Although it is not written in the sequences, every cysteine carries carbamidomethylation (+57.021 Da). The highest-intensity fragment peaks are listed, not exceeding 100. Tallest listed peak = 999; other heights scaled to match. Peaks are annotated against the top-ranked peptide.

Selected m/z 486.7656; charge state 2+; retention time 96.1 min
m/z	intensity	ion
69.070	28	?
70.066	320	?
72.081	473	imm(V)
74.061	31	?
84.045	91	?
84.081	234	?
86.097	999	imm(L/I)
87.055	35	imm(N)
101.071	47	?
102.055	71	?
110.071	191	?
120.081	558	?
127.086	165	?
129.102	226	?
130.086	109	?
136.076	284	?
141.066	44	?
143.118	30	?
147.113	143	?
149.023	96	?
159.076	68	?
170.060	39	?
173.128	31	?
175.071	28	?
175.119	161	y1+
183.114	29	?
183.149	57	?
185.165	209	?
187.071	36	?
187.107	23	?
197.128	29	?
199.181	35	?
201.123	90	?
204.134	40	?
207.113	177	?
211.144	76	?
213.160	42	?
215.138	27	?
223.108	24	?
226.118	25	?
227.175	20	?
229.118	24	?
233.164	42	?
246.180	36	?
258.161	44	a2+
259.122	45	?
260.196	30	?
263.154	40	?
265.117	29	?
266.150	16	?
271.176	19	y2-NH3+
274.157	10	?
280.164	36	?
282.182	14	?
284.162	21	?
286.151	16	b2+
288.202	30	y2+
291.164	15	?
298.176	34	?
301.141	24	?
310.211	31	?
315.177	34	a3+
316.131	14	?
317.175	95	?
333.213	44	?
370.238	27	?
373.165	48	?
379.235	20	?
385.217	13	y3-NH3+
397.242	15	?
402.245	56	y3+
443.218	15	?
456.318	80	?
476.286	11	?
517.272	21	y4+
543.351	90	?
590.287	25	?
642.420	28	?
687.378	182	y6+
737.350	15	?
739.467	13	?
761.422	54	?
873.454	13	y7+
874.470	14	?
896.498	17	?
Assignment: VWGIDNLR
Probability correct: 99%
Close rivals: none
Modifications: none | Chemical formula: C44H69N13O12 | Calculated monoisotopic mass: 971.5189 Da | Mass error: -2.3 ppm | Explained intensity: 30% | Protein match: Choline dehydrogenase (A0A5K4F0H9) | Location: 575-582 | Organism: Schistosoma mansoni | Measured neutral mass: 971.517 Da | Residues the ladder does not order: G3-I4

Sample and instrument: The material is from Schistosoma mansoni. Conditions of this sample: material: male posterior third (back end); time: adult, 45 days after mouse infection; sex: male. Enzyme: trypsin.